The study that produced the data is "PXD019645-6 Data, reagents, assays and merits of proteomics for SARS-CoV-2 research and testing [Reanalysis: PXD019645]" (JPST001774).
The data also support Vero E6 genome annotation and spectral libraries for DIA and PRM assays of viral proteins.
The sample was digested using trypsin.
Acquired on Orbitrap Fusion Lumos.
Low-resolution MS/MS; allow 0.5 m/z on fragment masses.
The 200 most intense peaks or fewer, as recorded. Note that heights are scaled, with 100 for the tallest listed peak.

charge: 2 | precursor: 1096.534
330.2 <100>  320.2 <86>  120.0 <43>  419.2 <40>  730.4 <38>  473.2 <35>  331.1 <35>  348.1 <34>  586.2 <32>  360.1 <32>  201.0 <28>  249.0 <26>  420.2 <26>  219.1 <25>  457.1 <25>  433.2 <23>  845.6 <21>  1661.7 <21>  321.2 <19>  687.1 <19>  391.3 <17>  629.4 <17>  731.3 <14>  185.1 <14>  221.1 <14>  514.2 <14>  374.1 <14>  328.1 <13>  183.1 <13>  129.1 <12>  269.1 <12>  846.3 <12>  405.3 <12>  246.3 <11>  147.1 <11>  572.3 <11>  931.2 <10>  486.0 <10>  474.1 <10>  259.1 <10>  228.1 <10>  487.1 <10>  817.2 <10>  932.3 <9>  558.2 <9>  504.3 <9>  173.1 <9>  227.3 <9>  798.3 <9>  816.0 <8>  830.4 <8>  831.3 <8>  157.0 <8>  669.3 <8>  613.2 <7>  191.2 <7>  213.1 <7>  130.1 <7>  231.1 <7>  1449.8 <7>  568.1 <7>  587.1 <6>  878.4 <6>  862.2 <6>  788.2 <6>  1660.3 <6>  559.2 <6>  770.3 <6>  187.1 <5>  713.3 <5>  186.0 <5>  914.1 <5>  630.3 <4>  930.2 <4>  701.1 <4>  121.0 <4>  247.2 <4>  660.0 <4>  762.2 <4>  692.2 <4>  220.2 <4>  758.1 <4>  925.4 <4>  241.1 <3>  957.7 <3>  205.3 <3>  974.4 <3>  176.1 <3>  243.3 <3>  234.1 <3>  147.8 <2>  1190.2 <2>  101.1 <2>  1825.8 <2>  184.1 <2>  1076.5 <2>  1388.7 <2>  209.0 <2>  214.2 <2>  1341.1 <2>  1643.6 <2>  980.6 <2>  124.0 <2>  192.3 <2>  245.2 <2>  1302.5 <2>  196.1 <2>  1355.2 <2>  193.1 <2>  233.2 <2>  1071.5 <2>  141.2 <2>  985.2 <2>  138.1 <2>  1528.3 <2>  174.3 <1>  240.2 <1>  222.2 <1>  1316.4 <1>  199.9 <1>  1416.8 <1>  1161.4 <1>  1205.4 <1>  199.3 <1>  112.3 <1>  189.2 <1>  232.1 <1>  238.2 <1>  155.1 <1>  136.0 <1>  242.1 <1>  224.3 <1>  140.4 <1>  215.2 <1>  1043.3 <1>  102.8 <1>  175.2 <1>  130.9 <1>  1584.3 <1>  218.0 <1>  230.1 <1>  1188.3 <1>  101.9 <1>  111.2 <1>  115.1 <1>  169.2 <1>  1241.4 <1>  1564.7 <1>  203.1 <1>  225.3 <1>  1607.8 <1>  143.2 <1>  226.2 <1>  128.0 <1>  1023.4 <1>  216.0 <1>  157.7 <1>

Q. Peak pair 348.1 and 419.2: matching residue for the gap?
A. The two peaks differ by 71.1; this matches alanine (A), residue mass 71.0.

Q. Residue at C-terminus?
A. K, lysine.

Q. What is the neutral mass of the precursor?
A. The m/z less the proton mass (1.00728), all multiplied by 2, is 2191.053 Da.

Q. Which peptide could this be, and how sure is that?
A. VTFALPDDEETEDTGVLNVK
P(correct): 0.99
Alternative assignments: -

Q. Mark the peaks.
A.
- 120.0: imm(F)
- 129.1: y1-H2O
- 147.1: y1
- 173.1: a2
- 183.1: b2-H2O
- 201.0: b2
- 228.1: y2-H2O
- 246.3: y2
- 320.2: a3
- 330.2: b3-H2O
- 348.1: b3
- 360.1: y3
- 391.3: a4
- 419.2: b4
- 473.2: y4
- 474.1: y4 13C
- 504.3: a5
- 514.2: b5-H2O
- 572.3: y5
- 629.4: y6 or b6
- 713.3: y7-NH3
- 730.4: y7
- 731.3: y7 13C
- 845.6: y8
- 878.4: y16-H2O(2+)
- 974.4: y9

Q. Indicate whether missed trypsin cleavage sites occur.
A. No missed cleavages.

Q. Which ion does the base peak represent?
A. Identity of m/z 330.2: b3-H2O - the first 3 residues (VTF), charge 1+ after loss of water.